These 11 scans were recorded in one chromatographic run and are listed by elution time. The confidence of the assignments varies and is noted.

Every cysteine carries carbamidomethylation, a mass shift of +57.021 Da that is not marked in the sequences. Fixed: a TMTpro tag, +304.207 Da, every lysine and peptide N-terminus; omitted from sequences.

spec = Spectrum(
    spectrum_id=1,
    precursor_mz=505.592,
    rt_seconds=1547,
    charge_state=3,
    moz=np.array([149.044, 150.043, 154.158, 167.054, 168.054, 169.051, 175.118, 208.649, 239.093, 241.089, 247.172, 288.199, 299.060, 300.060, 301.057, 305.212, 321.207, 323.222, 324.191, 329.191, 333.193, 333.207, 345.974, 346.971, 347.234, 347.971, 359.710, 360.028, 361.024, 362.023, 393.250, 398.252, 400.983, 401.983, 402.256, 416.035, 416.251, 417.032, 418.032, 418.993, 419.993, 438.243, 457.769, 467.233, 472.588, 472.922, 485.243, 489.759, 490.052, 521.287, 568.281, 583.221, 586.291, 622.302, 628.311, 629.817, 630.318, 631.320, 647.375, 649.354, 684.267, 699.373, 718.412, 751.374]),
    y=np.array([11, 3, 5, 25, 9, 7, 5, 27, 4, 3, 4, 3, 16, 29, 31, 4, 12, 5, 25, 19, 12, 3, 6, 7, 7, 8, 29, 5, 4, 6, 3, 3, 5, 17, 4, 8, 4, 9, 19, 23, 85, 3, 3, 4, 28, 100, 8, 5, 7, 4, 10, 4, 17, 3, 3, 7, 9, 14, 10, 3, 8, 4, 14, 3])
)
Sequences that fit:
1) RADALTSS(+79.97)PGR [80%]
2) RADALTS(+79.97)SPGR [15%]
Measured neutral mass: 1513.754 Da
Explained peaks for the first candidate: y1 (175.12) | tag ion (305.21) | b3^2+ (324.19) | y3 (329.19) | b4^2+ (359.71) | b5^2+ (416.25) | b6-18^2+ (457.77) | y5-98 (485.24) | y5 (583.22) | y6-98 (586.29) | b3 (647.38) | y6 (684.27) | y7-98 (699.37) | b4 (718.41)

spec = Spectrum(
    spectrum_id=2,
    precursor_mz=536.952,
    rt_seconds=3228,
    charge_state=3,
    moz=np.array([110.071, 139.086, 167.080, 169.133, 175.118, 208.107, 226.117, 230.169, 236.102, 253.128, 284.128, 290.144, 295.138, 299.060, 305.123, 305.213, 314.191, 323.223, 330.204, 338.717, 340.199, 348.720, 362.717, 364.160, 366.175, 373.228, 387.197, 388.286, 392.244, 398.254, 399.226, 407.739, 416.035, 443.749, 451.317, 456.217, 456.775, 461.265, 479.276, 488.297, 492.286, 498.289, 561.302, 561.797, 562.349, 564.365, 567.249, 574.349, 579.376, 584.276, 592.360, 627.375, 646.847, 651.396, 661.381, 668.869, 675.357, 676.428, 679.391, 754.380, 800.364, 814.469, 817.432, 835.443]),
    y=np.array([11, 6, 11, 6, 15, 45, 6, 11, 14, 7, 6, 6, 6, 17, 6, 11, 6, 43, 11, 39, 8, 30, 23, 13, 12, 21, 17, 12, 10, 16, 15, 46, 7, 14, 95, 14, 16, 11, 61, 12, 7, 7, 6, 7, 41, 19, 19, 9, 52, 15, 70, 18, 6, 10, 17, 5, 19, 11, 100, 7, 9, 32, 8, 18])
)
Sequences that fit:
1) SSISSS(+79.97)PQK [95%]
Elemental formula: C53[13C]14H116N13[15N]4O25P | Intensity explained: 49% | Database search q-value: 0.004 | Measured neutral mass: 1607.834 Da | Specificity: one end was not made by the enzyme
Explained peaks: internal PQ (226.12) | tag ion (305.21) | y3-17^2+ (330.20) | y3^2+ (338.72) | y4-98^2+ (373.23) | b1 (392.24) | y1 (451.32) | b2-18 (461.27) | b2 (479.28) | y2-17 (562.35) | a3 (564.37) | b3-18 (574.35) | y2 (579.38) | b3 (592.36) | a4 (651.40) | b4-18 (661.38) | y3 (676.43) | b4 (679.39) | b6-98 (835.44)

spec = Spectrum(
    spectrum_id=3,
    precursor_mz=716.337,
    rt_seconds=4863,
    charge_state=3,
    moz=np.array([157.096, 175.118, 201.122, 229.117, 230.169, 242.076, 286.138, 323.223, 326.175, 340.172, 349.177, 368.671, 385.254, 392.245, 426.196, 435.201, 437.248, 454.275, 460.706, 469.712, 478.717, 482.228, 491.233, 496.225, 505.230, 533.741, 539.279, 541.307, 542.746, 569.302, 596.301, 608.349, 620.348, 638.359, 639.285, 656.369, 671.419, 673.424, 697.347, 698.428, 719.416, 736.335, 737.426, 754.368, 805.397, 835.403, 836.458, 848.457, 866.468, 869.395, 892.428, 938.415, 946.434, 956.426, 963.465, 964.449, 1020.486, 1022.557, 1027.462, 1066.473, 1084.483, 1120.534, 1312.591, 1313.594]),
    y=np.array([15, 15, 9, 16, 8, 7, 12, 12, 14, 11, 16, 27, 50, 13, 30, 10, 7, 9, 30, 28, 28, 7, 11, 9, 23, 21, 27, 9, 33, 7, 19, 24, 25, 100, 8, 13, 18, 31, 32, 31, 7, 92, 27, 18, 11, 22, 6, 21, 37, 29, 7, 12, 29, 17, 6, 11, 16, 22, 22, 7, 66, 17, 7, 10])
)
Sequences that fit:
1) SM(+15.99)GTGDSAGVEVPSS(+79.97)PLR [98%]
Elemental formula: C79[13C]7H145N22[15N]2O35PS | Intensity explained: 63% | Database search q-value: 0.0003 | Measured neutral mass: 2145.989 Da
Explained peaks: internal GV (157.10) | y1 (175.12) | internal VE-28 (201.12) | internal VE (229.12) | internal GVE (286.14) | y6^2+ (368.67) | y3 (385.25) | b1 (392.25) | y4-98 (454.28) | b2 (539.28) | y5-98 (541.31) | b3 (596.30) | y6-98 (638.36) | y5 (639.29) | b4 (697.35) | y6 (736.34) | y7-98 (737.43) | b5 (754.37) | b6-64 (805.40) | y7 (835.40) | y8-98 (866.47) | b6 (869.40) | b7-64 (892.43) | b7-18 (938.42) | y8-18 (946.43) | b7 (956.43) | b8-64 (963.47) | y8 (964.45) | b9-64 (1020.49) | y10-98 (1022.56) | b8 (1027.46) | b9-18 (1066.47) | b9 (1084.48) | y10 (1120.53) | b11 (1312.59) | b11 isotope (1313.59)

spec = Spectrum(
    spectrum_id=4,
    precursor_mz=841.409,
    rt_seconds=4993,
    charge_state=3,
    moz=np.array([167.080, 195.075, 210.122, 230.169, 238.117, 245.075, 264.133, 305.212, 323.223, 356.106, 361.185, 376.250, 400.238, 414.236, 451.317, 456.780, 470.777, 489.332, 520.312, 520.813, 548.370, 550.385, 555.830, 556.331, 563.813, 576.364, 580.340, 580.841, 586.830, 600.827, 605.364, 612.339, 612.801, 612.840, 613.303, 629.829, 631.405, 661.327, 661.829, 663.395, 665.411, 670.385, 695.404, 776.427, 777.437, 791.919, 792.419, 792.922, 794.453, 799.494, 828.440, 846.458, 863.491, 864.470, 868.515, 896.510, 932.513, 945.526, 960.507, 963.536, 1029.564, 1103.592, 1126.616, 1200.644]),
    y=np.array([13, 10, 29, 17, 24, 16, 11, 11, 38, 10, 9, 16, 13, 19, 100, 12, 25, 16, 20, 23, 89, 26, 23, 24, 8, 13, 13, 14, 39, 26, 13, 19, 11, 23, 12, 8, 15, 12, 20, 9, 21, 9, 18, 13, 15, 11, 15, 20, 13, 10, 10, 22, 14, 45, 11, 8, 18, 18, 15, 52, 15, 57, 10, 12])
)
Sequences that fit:
1) ALSSGGSVAS(+79.97)PPPS(+79.97)PAM(+15.99)PK [99%]
Elemental formula: C91[13C]14H176N22[15N]4O38P2S | Intensity explained: 51% | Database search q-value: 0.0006 | Measured neutral mass: 2521.205 Da
Explained peaks: tag ion (305.21) | b1 (376.25) | y1 (451.32) | b2 (489.33) | y2 (548.37) | y8-98^2+ (563.81) | b3 (576.36) | y9-98^2+ (612.34) | y8^2+ (612.80) | y9-98^2+ isotope (612.84) | y8^2+ isotope (613.30) | y3-64 (631.41) | y9^2+ (661.33) | b4 (663.40) | y3 (695.40) | b6 (777.44) | y5-64 (799.49) | b7-18 (846.46) | y5 (863.49) | b7 (864.47) | y6-98 (932.51) | b8-18 (945.53) | b8 (963.54) | y7-98 (1029.56) | b10-98 (1103.59) | y8-98 (1126.62) | b11-98 (1200.64)

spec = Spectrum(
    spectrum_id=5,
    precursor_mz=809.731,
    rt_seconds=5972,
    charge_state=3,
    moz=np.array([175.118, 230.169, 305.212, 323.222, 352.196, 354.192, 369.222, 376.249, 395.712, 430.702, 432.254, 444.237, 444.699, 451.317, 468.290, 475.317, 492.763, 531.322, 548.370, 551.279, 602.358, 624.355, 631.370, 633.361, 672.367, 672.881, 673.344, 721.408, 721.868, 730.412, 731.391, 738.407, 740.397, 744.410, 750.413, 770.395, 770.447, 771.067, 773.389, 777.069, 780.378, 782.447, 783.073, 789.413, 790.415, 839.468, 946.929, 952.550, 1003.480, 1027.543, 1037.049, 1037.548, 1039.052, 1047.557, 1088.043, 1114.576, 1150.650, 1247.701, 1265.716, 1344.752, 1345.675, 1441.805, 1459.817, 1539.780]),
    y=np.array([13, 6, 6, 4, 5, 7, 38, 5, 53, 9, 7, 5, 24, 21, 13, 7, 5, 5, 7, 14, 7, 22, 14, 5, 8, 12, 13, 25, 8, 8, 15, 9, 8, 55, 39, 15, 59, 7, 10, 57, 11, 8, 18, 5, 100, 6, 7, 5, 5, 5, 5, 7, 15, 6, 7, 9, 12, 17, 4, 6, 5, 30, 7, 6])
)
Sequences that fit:
1) MDRT(+79.97)PPPPTLS(+79.97)PAAVTVGR [98%]
Elemental formula: C93[13C]7H170N26[15N]2O35P2S | Intensity explained: 58% | Measured neutral mass: 2426.171 Da
Explained peaks: y1 (175.12) | tag ion (305.21) | b3^2+ (354.19) | b4-98^2+ (395.71) | y4 (432.25) | b5-98^2+ (444.24) | b4^2+ (444.70) | b6-98^2+ (492.76) | y5 (531.32) | b2 (551.28) | y6 (602.36) | y13-98^2+ (624.36) | y14-98^2+ (672.88) | y13^2+ (673.34) | y15-98^2+ (721.41) | y14^2+ (721.87) | y15^2+ (770.40) | y8 (770.45) | precursor-98^3+ (777.07) | b11-98^2+ (780.38) | b4-98 (790.42) | y9-98 (839.47) | y10-98 (952.55) | y12-98 (1150.65) | y13-98 (1247.70) | y14-98 (1344.75) | y13 (1345.68) | y15-98 (1441.81) | y15 (1539.78)

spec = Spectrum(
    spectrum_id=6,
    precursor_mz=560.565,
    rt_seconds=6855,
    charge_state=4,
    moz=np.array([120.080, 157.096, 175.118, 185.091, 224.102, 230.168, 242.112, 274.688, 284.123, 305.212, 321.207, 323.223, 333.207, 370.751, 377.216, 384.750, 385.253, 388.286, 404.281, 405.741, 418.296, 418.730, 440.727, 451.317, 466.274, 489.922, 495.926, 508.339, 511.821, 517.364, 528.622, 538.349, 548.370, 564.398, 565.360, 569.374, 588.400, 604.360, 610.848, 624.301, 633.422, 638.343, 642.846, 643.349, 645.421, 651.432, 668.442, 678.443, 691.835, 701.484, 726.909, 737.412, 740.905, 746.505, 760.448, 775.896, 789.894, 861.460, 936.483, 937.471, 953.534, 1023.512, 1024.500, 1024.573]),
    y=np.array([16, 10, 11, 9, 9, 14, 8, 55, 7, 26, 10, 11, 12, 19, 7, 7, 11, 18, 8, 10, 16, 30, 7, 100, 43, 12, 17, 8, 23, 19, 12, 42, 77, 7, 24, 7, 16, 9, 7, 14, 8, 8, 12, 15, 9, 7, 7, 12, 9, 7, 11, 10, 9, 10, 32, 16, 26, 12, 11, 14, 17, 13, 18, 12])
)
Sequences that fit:
1) IVALM(+15.99)ETHS(+79.97)PVLPK [85%]
2) IVALM(+15.99)ET(+79.97)HSPVLPK [10%]
Elemental formula: C86[13C]14H170N19[15N]4O29PS | Intensity explained: 37% | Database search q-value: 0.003 | Measured neutral mass: 2238.231 Da
Explained peaks for the first candidate: y2^2+ (274.69) | tag ion (305.21) | b1 (418.30) | y1 (451.32) | b2 (517.36) | y2 (548.37) | b3 (588.40) | b9-98^2+ (642.85) | b9-98^2+ isotope (643.35) | b9^2+ (691.84) | b4 (701.48) | b11-98^2+ (740.91) | b11^2+ (789.89) | y6 (1024.57)

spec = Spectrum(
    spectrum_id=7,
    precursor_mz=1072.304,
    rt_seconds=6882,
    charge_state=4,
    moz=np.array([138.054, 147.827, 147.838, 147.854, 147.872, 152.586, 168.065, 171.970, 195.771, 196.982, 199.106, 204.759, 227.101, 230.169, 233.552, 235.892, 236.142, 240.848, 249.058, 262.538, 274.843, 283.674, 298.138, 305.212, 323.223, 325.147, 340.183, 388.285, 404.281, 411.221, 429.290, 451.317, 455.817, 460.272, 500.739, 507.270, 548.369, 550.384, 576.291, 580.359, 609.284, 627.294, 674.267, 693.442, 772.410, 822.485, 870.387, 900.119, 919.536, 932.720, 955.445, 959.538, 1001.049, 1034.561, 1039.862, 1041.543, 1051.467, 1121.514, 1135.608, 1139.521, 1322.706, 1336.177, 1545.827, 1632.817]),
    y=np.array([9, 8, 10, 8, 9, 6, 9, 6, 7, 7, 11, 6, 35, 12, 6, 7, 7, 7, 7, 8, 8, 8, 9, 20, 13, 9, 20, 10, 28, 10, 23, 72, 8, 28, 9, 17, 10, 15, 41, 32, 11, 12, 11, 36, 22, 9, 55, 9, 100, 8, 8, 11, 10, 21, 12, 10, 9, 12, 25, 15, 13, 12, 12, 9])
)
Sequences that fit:
1) SDS(+79.97)PVPTAPTSSGPKPSTTSVAPELATDPELEK [90%]
Elemental formula: C165[13C]21H305N38[15N]6O67P | Intensity explained: 62% | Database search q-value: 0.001 | Measured neutral mass: 4285.187 Da
Explained peaks: internal PT (199.11) | internal PE (227.10) | internal APE (298.14) | tag ion (305.21) | internal PEL (340.18) | internal APEL (411.22) | y1 (451.32) | y5^2+ (460.27) | b2 (507.27) | b3-98 (576.29) | y2 (580.36) | internal PELATD (627.29) | b3 (674.27) | y3 (693.44) | b5-98 (772.41) | y4 (822.49) | b5 (870.39) | y5 (919.54) | y6 (1034.56) | b8-98 (1041.54) | b8-18 (1121.51) | y7 (1135.61) | b8 (1139.52) | y11 (1545.83)

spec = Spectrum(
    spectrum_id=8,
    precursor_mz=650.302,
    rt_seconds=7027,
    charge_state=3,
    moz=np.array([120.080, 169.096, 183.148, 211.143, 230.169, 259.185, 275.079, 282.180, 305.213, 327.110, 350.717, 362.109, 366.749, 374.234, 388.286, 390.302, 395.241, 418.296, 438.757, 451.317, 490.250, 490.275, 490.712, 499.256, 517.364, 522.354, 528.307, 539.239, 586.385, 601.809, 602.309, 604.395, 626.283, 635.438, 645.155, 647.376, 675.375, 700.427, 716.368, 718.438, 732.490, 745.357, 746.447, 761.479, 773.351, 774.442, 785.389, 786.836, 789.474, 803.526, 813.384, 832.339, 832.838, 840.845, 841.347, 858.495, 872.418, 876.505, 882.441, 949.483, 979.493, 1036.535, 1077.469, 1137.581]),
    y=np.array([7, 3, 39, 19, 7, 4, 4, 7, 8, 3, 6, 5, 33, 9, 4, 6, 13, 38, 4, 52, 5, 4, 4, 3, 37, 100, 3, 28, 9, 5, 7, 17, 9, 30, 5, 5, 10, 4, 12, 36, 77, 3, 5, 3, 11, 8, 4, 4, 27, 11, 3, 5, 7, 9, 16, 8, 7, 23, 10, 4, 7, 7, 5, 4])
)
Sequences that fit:
1) S(+79.97)PGFVPPS(+79.97)PEFAPR [90%]
Elemental formula: C78[13C]7H128N18[15N]2O28P2 | Intensity explained: 17% | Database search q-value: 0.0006 | Measured neutral mass: 1947.884 Da
Explained peaks: F immonium (120.08) | tag ion (305.21) | y9-98^2+ (490.25) | y4 (490.28) | y8^2+ (490.71) | b3-98 (528.31) | y9^2+ (539.24) | b3 (626.28) | b4-98 (675.38) | y6 (716.37) | a4 (745.36) | b4 (773.35) | b5-98 (774.44) | y7-98 (785.39) | b5 (872.42) | y8-98 (882.44) | y9-98 (979.49) | y9 (1077.47)

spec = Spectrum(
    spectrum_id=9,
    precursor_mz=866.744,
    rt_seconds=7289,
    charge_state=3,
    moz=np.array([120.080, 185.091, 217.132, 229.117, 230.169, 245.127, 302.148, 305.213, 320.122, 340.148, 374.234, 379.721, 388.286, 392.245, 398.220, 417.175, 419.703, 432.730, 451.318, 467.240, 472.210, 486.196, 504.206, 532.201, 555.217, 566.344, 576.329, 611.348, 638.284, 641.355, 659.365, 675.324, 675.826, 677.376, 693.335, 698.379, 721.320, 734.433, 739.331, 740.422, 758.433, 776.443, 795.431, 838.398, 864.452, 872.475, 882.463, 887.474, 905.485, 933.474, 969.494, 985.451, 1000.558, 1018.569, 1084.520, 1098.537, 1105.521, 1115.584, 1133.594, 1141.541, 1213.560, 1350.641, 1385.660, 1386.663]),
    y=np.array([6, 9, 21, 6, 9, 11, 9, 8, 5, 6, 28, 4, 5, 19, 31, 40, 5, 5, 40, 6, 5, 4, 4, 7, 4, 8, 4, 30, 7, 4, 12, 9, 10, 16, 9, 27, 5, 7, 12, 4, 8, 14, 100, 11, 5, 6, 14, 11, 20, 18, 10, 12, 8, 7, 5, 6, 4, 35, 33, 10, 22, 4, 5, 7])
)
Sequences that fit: unassigned
Measured neutral mass: 2597.210 Da

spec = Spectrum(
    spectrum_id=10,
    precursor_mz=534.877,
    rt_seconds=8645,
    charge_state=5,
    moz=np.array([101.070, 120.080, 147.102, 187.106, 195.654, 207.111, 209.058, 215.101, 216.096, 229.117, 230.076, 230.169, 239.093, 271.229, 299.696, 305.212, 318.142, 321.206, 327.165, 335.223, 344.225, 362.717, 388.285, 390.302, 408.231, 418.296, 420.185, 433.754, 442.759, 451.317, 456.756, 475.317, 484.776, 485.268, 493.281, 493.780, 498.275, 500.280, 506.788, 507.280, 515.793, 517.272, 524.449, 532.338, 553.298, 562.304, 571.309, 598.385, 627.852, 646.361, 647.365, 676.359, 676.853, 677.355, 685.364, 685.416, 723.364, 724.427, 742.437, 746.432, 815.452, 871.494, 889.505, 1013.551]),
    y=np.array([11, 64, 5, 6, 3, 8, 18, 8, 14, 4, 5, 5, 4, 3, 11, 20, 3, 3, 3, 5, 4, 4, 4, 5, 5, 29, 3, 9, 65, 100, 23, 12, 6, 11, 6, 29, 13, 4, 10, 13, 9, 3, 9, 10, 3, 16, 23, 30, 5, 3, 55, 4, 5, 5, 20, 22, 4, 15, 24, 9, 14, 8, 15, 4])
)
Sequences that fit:
1) LGGDVS(+79.97)PTQIDVSQFGSFK [99%]
Elemental formula: C104[13C]14H187N24[15N]4O39P | Intensity explained: 58% | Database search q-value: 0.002 | Measured neutral mass: 2669.349 Da
Explained peaks: Q immonium (101.07) | F immonium (120.08) | internal VS (187.11) | internal DV (215.10) | internal SQ (216.10) | internal ID (229.12) | internal GGD (230.08) | y2^2+ (299.70) | tag ion (305.21) | internal PTQ (327.17) | y4-18^2+ (362.72) | a1 (390.30) | b1 (418.30) | internal SQFG (420.19) | y1 (451.32) | b2 (475.32) | y6-18^2+ (500.28) | b3 (532.34) | y2 (598.39) | b4 (647.37) | y3 (685.42) | y4-18 (724.43) | y4 (742.44) | b5 (746.43) | b6-98 (815.45) | y5-18 (871.49) | y5 (889.51) | b8-98 (1013.55)

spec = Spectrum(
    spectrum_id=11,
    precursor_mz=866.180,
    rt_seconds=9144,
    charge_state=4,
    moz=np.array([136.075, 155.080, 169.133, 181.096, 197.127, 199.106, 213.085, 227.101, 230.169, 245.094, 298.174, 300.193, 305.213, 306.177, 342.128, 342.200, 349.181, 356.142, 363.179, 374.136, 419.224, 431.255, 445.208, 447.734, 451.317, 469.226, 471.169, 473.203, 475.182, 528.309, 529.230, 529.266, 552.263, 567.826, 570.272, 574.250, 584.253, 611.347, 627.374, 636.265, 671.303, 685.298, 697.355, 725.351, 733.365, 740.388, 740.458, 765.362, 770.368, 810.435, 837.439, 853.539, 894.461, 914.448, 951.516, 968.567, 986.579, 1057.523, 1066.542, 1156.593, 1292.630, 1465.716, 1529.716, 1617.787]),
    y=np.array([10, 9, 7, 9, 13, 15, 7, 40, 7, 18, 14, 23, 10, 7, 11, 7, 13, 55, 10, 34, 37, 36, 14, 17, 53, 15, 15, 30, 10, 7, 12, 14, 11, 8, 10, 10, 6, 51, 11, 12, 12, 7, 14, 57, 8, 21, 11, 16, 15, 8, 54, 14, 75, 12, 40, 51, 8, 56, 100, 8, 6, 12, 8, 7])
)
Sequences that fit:
1) GS(+79.97)PVLLDPEELTPVTPM(+15.99)EVYGPECK [98%]
Elemental formula: C138[13C]14H244N29[15N]4O51PS2 | Intensity explained: 90% | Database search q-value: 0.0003 | Measured neutral mass: 3460.691 Da
Explained peaks: Y immonium (136.08) | internal GP (155.08) | internal PV-28 (169.13) | internal TP-18 (181.10) | internal PV (197.13) | internal TP (199.11) | internal DP (213.09) | internal PE (227.10) | internal PM(+15.99) (245.09) | internal TPV (298.17) | tag ion (305.21) | y2^2+ (306.18) | internal DPE (342.13) | internal LLD (342.20) | internal PEE (356.14) | internal PM(+15.99)E (374.14) | y4^2+ (419.22) | b2-98 (431.26) | internal VTPM(+15.99) (445.21) | y5^2+ (447.73) | y1 (451.32) | internal PEEL (469.23) | internal DPEE (471.17) | internal PM(+15.99)EV (473.20) | internal TPM(+15.99)E (475.18) | b3-98 (528.31) | b2 (529.23) | y6^2+ (529.27) | internal PEELT (570.27) | y2 (611.35) | b4-98 (627.37) | internal PM(+15.99)EVY (636.27) | internal PVTPM(+15.99)E (671.30) | a4 (697.36) | b4 (725.35) | y10-64^2+ (733.37) | y3 (740.39) | b5-98 (740.46) | y10^2+ (765.36) | y4 (837.44) | b6-98 (853.54) | y5 (894.46) | b6 (951.52) | b7-98 (968.57) | y6 (1057.52) | b7 (1066.54) | y7 (1156.59) | b9 (1292.63) | y10-64 (1465.72) | y10 (1529.72) | b12-18 (1617.79)

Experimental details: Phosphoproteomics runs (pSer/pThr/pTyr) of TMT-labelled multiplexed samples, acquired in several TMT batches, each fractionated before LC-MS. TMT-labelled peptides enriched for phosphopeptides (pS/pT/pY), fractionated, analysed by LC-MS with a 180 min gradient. Recorded for this sample: fraction: 6. Digestion: trypsin. Fragmentation | HCD.